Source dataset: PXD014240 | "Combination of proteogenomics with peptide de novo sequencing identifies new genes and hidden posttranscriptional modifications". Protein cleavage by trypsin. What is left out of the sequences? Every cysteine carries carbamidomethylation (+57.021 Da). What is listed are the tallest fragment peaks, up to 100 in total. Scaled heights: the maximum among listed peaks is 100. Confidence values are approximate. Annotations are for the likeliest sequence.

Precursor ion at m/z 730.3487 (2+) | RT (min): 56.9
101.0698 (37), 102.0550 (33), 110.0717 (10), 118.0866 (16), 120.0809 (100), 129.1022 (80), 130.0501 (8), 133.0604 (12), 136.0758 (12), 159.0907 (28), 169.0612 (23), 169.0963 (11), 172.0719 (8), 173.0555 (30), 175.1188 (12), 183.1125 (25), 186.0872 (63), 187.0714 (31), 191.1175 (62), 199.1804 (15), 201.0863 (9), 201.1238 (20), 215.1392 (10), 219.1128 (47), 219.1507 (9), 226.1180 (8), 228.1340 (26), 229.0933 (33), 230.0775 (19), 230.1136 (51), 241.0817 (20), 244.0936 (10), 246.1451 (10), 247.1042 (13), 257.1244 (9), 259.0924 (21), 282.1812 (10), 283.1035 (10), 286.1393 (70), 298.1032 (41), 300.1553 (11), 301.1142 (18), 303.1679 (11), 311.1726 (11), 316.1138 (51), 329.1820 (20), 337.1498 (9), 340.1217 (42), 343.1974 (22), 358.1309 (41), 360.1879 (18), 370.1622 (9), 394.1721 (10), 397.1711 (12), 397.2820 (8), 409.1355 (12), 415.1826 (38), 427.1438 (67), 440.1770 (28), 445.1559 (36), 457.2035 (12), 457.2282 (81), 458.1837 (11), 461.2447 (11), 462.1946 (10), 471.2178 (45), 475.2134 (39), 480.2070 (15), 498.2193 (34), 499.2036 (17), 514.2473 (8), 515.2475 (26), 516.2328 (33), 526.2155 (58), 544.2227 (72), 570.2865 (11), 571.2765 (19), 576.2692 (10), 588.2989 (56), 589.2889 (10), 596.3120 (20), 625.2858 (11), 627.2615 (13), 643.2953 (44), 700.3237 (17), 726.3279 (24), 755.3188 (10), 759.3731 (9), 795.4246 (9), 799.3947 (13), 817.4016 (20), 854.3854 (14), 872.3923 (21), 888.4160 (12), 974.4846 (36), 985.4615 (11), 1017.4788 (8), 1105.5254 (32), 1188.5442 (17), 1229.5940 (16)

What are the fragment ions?
118.0866	y1
246.1451	y2
303.1679	y3
475.2134	y5
588.2989	y6
817.4016	y8
187.0714	b2
316.1138	b3
445.1559	b4
544.2227	b5
643.2953	b6
872.3923	b8
228.1340	y2-H2O
286.1393	y3-NH3
457.2035	y5-H2O
458.1837	y5-NH3
570.2865	y6-H2O
571.2765	y6-NH3
799.3947	y8-H2O
169.0612	b2-H2O
298.1032	b3-H2O
427.1438	b4-H2O
526.2155	b5-H2O
625.2858	b6-H2O
726.3279	b7-H2O
854.3854	b8-H2O
102.0550	a1
516.2328	a5
230.0775	int GDG
301.1142	int DGQ
311.1726	int VTQ-H2O
329.1820	int VTQ
343.1974	int TQI
415.1826	int GEEV
457.2282	int EEVV
101.0698	imm. Q

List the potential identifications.
EGEEVVTQIGDGQV
Confidence in the match: confident

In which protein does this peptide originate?
DUF7907 domain-containing protein (SMACR_01984, A0A8S8ZJS3), residues 262 to 275.

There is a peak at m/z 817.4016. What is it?
You are looking at y8 at m/z 817.4016, which corresponds to the last 8 residues (TQIGDGQV), charge 1+.